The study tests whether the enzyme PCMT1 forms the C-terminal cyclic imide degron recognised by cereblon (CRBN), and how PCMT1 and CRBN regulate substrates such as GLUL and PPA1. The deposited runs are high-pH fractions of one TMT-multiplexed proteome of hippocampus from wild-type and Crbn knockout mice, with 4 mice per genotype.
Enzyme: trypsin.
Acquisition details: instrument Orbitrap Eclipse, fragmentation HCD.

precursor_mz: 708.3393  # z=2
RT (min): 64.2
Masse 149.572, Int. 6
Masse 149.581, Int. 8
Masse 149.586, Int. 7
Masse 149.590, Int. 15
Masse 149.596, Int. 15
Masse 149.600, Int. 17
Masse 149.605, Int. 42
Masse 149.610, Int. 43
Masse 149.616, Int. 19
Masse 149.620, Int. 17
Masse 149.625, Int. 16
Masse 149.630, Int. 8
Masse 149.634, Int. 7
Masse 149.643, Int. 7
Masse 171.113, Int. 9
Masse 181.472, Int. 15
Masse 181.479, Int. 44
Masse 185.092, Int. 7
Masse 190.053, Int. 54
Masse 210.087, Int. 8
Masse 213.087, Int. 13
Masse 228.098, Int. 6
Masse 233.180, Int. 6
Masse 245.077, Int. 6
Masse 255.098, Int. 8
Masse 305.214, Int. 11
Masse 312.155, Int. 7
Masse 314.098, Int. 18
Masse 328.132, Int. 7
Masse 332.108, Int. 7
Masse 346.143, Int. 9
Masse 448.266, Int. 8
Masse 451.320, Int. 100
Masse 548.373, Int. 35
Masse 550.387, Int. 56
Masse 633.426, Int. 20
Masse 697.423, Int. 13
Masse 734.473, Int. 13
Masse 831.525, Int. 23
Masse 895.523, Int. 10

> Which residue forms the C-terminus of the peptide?
Lysine (K).

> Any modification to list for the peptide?
Yes, the peptide has acetylation on the N-terminus, oxidation on M1, oxidation on M7 and a TMTpro tag on K9.

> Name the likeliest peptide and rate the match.
  [+42.0106]-M[+15.9949]EDSPTM[+15.9949]VK[+304.2071] - 0.99

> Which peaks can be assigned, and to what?
y1	451.320
y2	550.387
y3	697.423
y5	895.523
y5++	448.266
b1	190.053
y3-CH4SO	633.426
y4-CH4SO	734.473
y5-CH4SO	831.525
b2-CH4SO	255.098
int(EDS-H2O)	314.098
int(PTM[+15.9949]-H2O)	328.132
int(EDS)	332.108
int(PTM[+15.9949])	346.143
tag ion	305.214

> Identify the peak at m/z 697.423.
The signal at m/z 697.423 is annotated y3: the last 3 residues (MVK), charge 1+.

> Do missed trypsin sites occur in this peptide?
Zero.

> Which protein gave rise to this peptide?
Urea transporter 1 (Slc14a1, Q8VHL0, Mus musculus), residues 1 to 9.